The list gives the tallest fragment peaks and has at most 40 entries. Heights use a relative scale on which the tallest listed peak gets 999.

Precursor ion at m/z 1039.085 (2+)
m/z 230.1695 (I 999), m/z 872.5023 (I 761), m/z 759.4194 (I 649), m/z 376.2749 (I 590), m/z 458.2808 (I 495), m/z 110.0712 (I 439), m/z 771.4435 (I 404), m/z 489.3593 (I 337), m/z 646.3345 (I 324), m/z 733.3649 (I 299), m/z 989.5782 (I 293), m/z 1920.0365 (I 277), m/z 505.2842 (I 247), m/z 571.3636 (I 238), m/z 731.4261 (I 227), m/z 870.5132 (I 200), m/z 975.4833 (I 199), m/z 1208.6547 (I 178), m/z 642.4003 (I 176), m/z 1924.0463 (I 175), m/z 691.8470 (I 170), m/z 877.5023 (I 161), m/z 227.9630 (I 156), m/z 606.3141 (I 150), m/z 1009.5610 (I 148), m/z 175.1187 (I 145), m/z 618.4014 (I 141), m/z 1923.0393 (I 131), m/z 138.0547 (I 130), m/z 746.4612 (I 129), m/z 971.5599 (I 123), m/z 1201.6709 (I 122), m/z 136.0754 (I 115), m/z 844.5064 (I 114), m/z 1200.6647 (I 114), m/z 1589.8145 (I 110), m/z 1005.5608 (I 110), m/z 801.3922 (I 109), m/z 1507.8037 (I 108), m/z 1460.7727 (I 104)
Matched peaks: y1 +K[TMT6plex] at 376.27, y2 +I at 489.36, y3 +E at 618.40, y4 +Q at 746.46, y5 +M at 877.50, y6 +Q at 1005.56, b1 +[TMT6plex]-K[Succinyl] at 458.28, b2 +L at 571.36, b3 +A at 642.40, b4 +E at 771.44, b5 +V at 870.51, b6 +T at 971.56, b8 +TQ at 1200.66, intact tag at 230.17, b8 13C at 1201.67
Putative peptide: [TMT6plex]-K[Succinyl]LAEVTTQMQEIK[TMT6plex] (prob. 90%)
Modified residues: a TMT 6/10/11-plex tag on the N-terminus, succinylation on K1 and a TMT 6/10/11-plex tag on K13 | Molecular formula: C85[13C]8H159N19[15N]2O29S | Matched intensity: 43% | Measured neutral mass: 2076.155 Da

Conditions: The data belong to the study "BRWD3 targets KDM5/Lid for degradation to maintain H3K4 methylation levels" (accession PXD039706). The sample originates from Drosophila melanogaster. Sample conditions: material: embryos; time: 18-24 h after egg laying; extract: anti-HA immunoprecipitation; mixed conditions: BRWD3-HA IP and Oregon-R control IP, 3 replicates each. Protease for the digest: trypsin. Note that the data were acquired on Orbitrap Fusion with HCD fragmentation.